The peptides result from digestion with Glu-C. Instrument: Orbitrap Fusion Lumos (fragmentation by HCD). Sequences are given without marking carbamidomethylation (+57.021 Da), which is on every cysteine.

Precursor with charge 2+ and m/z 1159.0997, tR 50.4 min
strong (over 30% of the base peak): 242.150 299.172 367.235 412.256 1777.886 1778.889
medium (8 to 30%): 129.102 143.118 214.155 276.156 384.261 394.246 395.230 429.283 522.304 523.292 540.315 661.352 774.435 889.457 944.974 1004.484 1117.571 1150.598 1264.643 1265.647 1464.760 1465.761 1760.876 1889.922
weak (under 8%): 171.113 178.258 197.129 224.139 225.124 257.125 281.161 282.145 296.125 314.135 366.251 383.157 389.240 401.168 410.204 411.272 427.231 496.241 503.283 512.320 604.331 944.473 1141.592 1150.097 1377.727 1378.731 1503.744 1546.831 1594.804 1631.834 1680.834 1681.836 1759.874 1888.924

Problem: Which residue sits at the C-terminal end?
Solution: E = glutamate.

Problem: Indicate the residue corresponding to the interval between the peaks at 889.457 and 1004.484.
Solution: The match is aspartate (D): gap 115.027, residue mass 115.027.

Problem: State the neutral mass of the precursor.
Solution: 2316.185 Da, which is the difference m/z − 1.00728 multiplied by 2.

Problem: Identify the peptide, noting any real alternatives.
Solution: QLGLQPSESIFLDDLGTNLKE
Certainty: 99%

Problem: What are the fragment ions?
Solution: 143.118 [int. LG-CO] | 171.113 [int. LG] | 214.155 [a2] | 224.139 [b2-H2O] | 225.124 [b2-NH3] | 242.150 [b2] | 276.156 [y2] | 281.161 [b3-H2O] | 282.145 [b3-NH3] | 296.125 [int. PSE-H2O] | 299.172 [b3] | 314.135 [int. PSE] | 384.261 [a4] | 389.240 [y3] | 394.246 [b4-H2O] | 395.230 [b4-NH3] | 401.168 [int. PSES] | 412.256 [b4] | 503.283 [y4] | 512.320 [a5] | 522.304 [b5-H2O] | 523.292 [b5-NH3] | 540.315 [b5] | 604.331 [y5] | 661.352 [y6] | 774.435 [y7] | 889.457 [y8] | 944.473 [y17-H2O^2] | 1004.484 [y9] | 1117.571 [y10] | 1150.097 [precursor-H2O^2] | 1150.598 [precursor-NH3^2] | 1264.643 [y11] | 1265.647 [y11 M+1] | 1377.727 [y12] | 1378.731 [y12 M+1] | 1464.760 [y13] | 1465.761 [y13 M+1] | 1680.834 [y15] | 1681.836 [y15 M+1] | 1759.874 [y16-H2O] | 1777.886 [y16] | 1778.889 [y16 M+1] | 1888.924 [y17-NH3] | 1889.922 [y17-NH3 M+1]

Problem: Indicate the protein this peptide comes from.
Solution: Acyl-CoA dehydrogenase family member 10 (ACAD10, Q6JQN1), residues 200 to 220.